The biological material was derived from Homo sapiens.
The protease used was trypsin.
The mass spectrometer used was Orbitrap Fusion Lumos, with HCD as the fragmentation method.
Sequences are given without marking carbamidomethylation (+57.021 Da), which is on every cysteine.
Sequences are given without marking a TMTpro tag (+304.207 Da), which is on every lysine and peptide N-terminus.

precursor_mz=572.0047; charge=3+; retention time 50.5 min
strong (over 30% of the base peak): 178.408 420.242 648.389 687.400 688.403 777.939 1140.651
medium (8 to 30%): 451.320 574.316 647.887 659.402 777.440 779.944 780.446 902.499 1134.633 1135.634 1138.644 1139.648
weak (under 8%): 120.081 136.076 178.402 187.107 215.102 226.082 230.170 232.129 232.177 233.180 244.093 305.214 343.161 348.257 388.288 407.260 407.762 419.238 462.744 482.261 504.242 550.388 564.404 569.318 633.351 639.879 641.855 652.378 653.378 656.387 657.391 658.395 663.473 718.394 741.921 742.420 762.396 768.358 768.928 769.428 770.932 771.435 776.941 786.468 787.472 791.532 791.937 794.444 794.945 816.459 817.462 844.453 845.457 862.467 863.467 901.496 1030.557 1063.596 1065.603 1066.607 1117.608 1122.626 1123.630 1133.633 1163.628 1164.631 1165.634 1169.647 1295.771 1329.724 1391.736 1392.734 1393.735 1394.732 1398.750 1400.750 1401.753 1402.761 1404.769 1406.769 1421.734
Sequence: DPGLVDQLVK with a sodium ion in place of a proton (+21.982 Da); the site is not settled (90%)
Organism: Homo sapiens | Precursor neutral mass: 1712.992 Da
Ion assignments: intact tag (305.21), b1 (420.24), y1 (451.32), PGLVD(na) internal (504.24), y2 (550.39), b3 (574.32), y9(2+) (647.89), a4 (659.40), y3 (663.47), b4 (687.40), b5 (786.47), y4 (791.53)